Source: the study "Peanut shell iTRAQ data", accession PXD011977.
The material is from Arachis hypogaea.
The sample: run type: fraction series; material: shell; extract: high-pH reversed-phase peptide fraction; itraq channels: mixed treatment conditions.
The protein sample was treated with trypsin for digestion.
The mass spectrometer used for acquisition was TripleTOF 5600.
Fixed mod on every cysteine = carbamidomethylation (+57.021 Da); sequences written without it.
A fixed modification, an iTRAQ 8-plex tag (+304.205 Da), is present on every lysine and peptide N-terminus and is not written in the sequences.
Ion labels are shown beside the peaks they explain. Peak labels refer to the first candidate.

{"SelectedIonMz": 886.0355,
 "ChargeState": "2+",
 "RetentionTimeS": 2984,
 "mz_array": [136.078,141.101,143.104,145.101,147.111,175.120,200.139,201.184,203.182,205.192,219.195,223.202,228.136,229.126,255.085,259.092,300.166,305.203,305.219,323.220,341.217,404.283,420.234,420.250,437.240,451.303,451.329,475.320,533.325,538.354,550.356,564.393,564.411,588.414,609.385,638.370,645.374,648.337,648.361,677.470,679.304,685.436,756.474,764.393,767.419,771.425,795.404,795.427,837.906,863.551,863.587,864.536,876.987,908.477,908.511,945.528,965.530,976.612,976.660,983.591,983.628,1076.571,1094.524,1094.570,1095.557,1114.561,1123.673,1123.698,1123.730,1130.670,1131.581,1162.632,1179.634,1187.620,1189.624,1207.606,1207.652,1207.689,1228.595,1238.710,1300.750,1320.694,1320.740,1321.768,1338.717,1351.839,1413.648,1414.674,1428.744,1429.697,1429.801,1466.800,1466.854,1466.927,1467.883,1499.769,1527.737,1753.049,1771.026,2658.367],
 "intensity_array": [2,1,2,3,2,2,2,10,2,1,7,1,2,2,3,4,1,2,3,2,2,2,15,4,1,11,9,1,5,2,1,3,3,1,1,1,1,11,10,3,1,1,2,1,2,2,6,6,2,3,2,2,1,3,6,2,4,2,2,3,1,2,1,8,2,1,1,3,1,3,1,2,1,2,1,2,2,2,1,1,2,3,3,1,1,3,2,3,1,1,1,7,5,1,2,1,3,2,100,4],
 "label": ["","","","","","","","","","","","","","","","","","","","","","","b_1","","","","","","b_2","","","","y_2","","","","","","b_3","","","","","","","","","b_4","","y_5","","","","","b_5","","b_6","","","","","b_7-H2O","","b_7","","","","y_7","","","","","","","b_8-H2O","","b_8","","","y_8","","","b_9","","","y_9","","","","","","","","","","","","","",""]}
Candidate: DLDFIGEILK (prob. 99%)
Mods: only the fixed ones | Molecular formula: C68[13C]14H135N17[15N]2O23 | Calculated monoisotopic mass: 1770.0389 Da | Error: +9.9 ppm | Intensity explained: 19% | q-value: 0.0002 | Species: Arachis hypogaea
Probable second peptide in the scan: VALGCGHDNEGLFVGAAGLLGLGR, 3+, precursor 886.49. Ions: y_1 (175.12), b_2 (475.32), y_7 (685.44), y_8 (756.47), b_8 (1114.56), y_12 (1130.67), b_11 (1414.67)